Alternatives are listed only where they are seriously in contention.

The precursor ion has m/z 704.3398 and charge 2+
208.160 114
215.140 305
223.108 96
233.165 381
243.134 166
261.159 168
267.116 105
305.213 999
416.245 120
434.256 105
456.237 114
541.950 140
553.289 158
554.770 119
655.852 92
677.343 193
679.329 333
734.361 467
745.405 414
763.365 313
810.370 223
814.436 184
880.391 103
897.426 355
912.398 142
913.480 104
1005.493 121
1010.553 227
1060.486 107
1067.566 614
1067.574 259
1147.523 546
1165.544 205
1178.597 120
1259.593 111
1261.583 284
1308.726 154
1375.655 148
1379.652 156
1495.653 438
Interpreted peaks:
208.160  y2 +GK[+4.0251]
305.213  y3 +P
434.256  y4 +E
745.405  y7 +PDV
912.398  y8 +S[+79.9663]
554.770  y10++ +PV
1165.544  y11 +G
243.134  b2 +LE
416.245  y4-H2O
814.436  y8-H3PO4
1010.553  y10-H3PO4
1067.566  y11-H3PO4
1147.523  y11-H2O
1005.493  b10-H3PO4
215.140  a2
Assignment: LEGPVS[+79.9663]PDVEPGK[+4.0251] 99%
PTMs: phosphorylation on S6 and a SILAC label on K13
Elemental formula: C58H91[2H]4N14O24P
Calculated monoisotopic mass: 1406.6632 Da
Precursor mass error: +1.3 ppm
Share of listed intensity explained: 46%
Bonds covered: 7 of 12
Protein match: Histone-lysine N-methyltransferase 2D (KMT2D, O14686)
Residues: 1666-1678
Species: Homo sapiens
Precursor neutral mass: 1406.665 Da
Residues whose order the peaks leave open: L1-E2, P4-V5, P7-V9, G12-K13

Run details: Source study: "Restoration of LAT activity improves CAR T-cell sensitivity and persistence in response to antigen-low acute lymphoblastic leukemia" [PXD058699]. Sample species: Homo sapiens. The study asks why CD22BBz CAR T-cells respond poorly to antigen-low leukemia, using SILAC phosphoproteomics. CD22BBz CAR Jurkat cells were co-incubated for 15 minutes with NALM6 cells expressing wild-type or low CD22. Heavy and light CAR-Jurkat cells were mixed per replicate, with label-flip in two of four replicates. Proteolytic enzyme: trypsin. Note that the instrument was Q Exactive HF-X. Peaks come from MaxQuant's processed lists, in which most multiply charged fragments are given as 1+.